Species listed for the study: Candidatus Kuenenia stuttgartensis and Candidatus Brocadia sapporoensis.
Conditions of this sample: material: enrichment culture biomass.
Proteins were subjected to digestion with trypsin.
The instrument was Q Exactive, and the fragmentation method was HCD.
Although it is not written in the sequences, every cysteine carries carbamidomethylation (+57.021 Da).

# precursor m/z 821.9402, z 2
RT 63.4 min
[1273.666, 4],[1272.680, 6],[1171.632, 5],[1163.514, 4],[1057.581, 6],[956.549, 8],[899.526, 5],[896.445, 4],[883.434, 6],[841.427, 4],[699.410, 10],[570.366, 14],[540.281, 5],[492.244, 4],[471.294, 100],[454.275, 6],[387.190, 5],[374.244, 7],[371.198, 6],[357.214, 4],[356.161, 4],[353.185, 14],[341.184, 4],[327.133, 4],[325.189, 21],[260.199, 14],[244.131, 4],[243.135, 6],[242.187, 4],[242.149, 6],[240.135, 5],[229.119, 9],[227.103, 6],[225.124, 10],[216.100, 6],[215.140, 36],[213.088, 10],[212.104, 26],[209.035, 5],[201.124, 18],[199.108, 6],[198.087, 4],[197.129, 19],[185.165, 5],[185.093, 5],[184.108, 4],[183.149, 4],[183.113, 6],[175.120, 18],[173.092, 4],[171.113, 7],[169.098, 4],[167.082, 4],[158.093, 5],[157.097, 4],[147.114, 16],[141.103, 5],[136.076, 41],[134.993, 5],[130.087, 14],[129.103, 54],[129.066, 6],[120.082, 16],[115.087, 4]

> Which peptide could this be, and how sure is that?
EIQTNTGSIEVPNLK
Certainty: very strong
Other contenders: none

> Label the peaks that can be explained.
y1 (147.114); y2 (260.199); y3 (374.244); y4 (471.294); y5 (570.366); y6 (699.410); y8 (899.526); y9 (956.549); y10 (1057.581); y11 (1171.632); y12 (1272.680); b2 (243.135); b3 (371.198); y1-H2O (129.103); y1-NH3 (130.087); y2-H2O (242.187); y3-NH3 (357.214); y4-NH3 (454.275); b2-H2O (225.124); b3-H2O (353.185); a2 (215.140); internal-SI-H2O (183.113); internal-PN-CO (184.108); internal-VP (197.129); internal-TN-H2O (198.087); internal-SI (201.124); internal-PN (212.104); internal-TN (216.100); internal-EV (229.119); internal-IQ (242.149); internal-PNL (325.189); internal-GSIE (387.190)

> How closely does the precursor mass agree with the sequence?
Calculated m/z: 821.9360; error: +5.2 ppm.

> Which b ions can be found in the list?
b2 and b3.